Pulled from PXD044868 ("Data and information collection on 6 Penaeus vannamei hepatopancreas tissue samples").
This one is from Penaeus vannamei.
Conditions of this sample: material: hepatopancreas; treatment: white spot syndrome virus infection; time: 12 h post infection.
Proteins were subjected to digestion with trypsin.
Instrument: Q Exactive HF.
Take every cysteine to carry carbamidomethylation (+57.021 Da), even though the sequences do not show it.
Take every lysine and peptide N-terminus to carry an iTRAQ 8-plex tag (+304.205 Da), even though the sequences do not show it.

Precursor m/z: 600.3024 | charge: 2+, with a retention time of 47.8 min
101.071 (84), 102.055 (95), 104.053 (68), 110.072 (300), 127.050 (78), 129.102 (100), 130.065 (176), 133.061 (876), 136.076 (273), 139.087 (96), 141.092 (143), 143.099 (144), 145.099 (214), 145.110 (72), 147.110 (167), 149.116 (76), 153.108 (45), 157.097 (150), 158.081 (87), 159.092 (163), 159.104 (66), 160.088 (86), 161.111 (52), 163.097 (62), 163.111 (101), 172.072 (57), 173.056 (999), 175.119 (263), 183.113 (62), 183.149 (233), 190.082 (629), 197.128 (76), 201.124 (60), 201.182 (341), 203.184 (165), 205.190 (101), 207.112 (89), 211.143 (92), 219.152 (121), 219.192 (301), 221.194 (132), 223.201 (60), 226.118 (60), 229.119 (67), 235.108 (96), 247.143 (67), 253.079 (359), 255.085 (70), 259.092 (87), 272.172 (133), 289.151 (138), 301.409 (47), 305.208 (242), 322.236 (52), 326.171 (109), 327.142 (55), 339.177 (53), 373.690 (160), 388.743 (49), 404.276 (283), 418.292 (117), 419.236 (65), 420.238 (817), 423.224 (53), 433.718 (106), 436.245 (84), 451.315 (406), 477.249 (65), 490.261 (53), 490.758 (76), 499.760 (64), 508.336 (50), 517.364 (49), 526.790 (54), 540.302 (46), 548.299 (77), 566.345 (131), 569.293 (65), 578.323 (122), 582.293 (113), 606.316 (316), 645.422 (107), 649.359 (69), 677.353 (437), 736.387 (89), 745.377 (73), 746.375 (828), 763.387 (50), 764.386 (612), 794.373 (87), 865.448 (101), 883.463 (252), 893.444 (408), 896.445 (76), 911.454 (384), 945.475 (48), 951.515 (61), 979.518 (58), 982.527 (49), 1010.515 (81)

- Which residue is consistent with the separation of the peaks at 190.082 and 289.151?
  The match is valine (V): gap 99.069, residue mass 99.068.

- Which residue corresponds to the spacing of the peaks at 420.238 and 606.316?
  Between the peaks lies a gap of 186.078, matching tryptophan (W), for which the residue mass is 186.079.

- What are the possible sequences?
    DWASFVGN [0.99]

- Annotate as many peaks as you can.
  133.06: y1, 190.08: y2, 289.15: y3, 420.24: b1, 606.32: b2, 677.35: b3, 764.39: b4, 911.45: b5, 1010.52: b6, 172.07: y2-18, 173.06: y2-17, 746.38: b4-18, 893.44: b5-18, 578.32: a2, 649.36: a3, 736.39: a4, 883.46: a5, 982.53: a6, 129.10: internal-VG-28, 157.10: internal-VG, 207.11: internal-SF-28, 235.11: internal-SF, 247.14: internal-FV, 159.09: immonium W

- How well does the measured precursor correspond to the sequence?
  The mass error is -1.9 ppm, as the calculated m/z is 600.3035.